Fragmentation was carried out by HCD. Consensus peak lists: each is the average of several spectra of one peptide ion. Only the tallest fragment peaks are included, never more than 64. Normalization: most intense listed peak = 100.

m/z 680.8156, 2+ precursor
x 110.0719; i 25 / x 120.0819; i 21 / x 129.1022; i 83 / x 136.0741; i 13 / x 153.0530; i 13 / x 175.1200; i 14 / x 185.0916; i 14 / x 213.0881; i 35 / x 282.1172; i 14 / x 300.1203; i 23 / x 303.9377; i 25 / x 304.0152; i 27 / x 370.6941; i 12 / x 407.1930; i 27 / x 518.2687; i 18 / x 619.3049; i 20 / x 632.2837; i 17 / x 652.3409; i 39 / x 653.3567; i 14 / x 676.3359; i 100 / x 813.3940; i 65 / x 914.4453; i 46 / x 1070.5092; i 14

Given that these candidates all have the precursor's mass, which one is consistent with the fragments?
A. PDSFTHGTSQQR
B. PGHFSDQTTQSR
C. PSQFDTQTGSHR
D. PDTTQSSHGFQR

A = PDSFTHGTSQQR. Matched b and y ions: 10 for A, 2 for B, 3 for C and 3 for D.

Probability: 99%
Peak annotations: 175.1200 is y1 +R, 518.2687 is y4 +SQQ, 619.3049 is y5 +T, 676.3359 is y6 +G, 813.3940 is y7 +H, 407.1930 is y7^2, 914.4453 is y8 +T, 632.2837 is y11^2 +DSF, 213.0881 is b2 +PD, 300.1203 is b3 +S, 282.1172 is b3-H2O, 185.0916 is a2, 110.0719 is H immonium, 120.0819 is F immonium